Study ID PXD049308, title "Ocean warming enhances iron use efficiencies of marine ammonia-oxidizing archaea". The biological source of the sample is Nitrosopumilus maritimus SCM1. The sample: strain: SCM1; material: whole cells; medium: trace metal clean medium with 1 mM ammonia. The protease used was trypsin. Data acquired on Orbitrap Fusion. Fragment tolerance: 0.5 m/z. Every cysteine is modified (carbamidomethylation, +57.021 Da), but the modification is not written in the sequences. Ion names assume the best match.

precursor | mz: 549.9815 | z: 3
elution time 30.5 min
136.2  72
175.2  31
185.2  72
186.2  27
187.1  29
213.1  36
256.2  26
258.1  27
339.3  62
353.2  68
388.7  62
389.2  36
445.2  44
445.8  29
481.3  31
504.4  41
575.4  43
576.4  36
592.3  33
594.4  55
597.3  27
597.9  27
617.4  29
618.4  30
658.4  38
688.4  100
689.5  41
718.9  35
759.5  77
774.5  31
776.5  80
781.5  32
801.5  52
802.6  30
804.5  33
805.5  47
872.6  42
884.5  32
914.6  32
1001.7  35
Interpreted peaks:
175.2,y1 +R
504.4,y4 +TLD
617.4,y5 +I
688.4,y6 +A
759.5,y7 +A
872.6,y8 +L
592.3,b5
353.2,b6^2 +I
776.5,b7 +A
388.7,b7^2
445.2,b8^2 +L
481.3,b9^2 +A
187.1,b3-H2O^2
689.5,y6 isotope
Candidate: RHPSNIALAAITLDR
Confidence: high
Modified residues: none; Molecular formula: C71H122N24O21; Mass error: +0.6 ppm; Observed mass: 1646.923 Da; Residues whose order the peaks leave open: R1-N5, T12-D14